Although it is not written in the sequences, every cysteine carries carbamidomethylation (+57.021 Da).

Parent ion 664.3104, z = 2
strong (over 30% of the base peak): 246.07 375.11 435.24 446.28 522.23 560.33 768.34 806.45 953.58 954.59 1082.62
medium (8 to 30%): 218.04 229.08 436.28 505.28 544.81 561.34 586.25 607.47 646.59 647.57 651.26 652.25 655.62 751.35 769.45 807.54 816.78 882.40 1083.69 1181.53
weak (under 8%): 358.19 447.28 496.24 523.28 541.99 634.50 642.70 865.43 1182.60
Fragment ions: 446.28 y(4); 560.33 y(5) +N; 806.45 y(7) +FV; 953.58 y(8) +F; 1082.62 y(9) +E; 541.99 y(9)^2; 607.47 y(10)^2 +M; 246.07 b(2) +NM; 375.11 b(3) +E; 522.23 b(4) +F; 768.34 b(6) +FV; 882.40 b(7) +N; 1181.53 b(10) +PAM; 229.08 b(2)-NH3; 358.19 b(3)-NH3; 505.28 b(4)-NH3; 651.26 b(5)-H2O; 751.35 b(6)-NH3; 865.43 b(7)-NH3; 218.04 a(2); 655.62 parent-H2O^2; 447.28 y(4)+i; 523.28 b(4)+i; 561.34 y(5)+i; 769.45 b(6)+i; 807.54 y(7)+i; 954.59 y(8)+i; 1083.69 y(9)+i; 1182.60 b(10)+i
Candidate: NMEFFVNPAMK
Assignment confidence: confident
Not ruled out: -
Modifications: none
Error: -2.9 ppm
Explained intensity: 85%
Backbone bonds with an ion: 7 of 10
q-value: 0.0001
Organism: Trypanosoma brucei
Measured neutral mass: 1326.606 Da
Residues the ladder does not order: F5-V6, P8-M10

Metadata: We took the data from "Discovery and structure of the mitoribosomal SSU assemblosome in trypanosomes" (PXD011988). The sample analysed here came from Trypanosoma brucei brucei TREU927. Sample conditions: strain: TREU927; material: affinity-purified mitoribosomal small subunit assembly intermediate. enzyme=trypsin. Instrument | LTQ Orbitrap Elite. MS2 resolution: low (0.5 m/z tolerance).